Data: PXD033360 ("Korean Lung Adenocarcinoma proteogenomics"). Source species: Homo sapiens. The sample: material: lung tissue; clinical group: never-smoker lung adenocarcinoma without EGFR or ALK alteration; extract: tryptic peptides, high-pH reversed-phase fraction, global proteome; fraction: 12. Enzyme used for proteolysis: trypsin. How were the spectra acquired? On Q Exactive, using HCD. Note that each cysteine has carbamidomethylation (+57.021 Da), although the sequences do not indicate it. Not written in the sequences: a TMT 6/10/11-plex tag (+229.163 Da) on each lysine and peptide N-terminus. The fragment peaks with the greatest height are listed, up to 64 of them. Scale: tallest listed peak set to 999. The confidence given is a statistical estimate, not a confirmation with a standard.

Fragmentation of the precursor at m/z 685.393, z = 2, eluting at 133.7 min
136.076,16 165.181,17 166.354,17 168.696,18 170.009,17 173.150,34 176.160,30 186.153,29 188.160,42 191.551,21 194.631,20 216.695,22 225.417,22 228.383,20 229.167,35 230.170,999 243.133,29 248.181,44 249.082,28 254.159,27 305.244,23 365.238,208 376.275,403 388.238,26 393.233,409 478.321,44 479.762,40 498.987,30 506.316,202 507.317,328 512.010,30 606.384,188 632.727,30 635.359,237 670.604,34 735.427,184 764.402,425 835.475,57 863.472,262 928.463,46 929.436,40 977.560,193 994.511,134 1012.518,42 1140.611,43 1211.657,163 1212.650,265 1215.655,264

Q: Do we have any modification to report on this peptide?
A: Nope.

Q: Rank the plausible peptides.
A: YLEEVMK
Probability: 99%

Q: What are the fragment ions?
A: 230.170 (whole tag), 764.402 (b4), 393.233 (b1), 376.275 (y1), 507.317 (y2), 863.472 (b5), 635.359 (b3), 365.238 (a1), 506.316 (b2), 977.560 (y6), 606.384 (y3), 735.427 (y4), 994.511 (b6), 835.475 (a5), 478.321 (a2), 243.133 (int. LE), 136.076 (Imm-Y)